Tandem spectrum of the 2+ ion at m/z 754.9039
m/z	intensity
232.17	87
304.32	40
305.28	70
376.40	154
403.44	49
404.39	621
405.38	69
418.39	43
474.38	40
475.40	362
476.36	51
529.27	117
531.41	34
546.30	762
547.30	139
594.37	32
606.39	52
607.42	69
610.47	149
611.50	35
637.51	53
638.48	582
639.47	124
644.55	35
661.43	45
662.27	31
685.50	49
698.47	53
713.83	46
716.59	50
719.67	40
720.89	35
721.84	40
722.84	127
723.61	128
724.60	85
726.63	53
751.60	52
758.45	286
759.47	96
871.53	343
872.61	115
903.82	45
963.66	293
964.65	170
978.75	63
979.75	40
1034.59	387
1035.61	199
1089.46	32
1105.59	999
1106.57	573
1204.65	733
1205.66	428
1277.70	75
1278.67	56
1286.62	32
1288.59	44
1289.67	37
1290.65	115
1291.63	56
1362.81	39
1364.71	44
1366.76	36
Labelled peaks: y2 +GR at 232.17; y5 +NAE at 546.30; y6 +D at 661.43; y7 +P at 758.45; y8 +L at 871.53; y9 +Y at 1034.59; y10 +A at 1105.59; b1 +[iTRAQ8plex]-V at 404.39; b2 +A at 475.40; b3 +Y at 638.48; b4 +L at 751.60; b6 +PD at 963.66; b9 +NAE at 1277.70; y5-NH3 at 529.27; a1 at 376.40; a3 at 610.47; a4 at 723.61; b1 13C at 405.38; b2 13C at 476.36; y5 13C at 547.30; b3 13C at 639.47; y7 13C at 759.47; y8 13C at 872.61; b6 13C at 964.65; y9 13C at 1035.61; y10 13C at 1106.57; b9 13C at 1278.67
Candidates, best first:
- [iTRAQ8plex]-VAYLPDNAEGR 0.99
Modifications: an iTRAQ 8-plex tag on the N-terminus
Calculated mass: 1507.7938 Da
Intensity explained: 71%
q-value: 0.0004
Protein match: E3 ubiquitin-protein ligase (Dtx3l, D3Z8X6)
Residues: 724-734
Order not fixed by the main ion series: N7-E9, G10-R11

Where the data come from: Biological source: Rattus rattus. Recorded for this sample: material: INS-1E insulinoma cells; strain: INS-1E. Peptides were produced with trypsin as the protease. Instrument used: LTQ Orbitrap Velos. Fragmentation used: CID. Fragment m/z values are accurate only to about 0.5.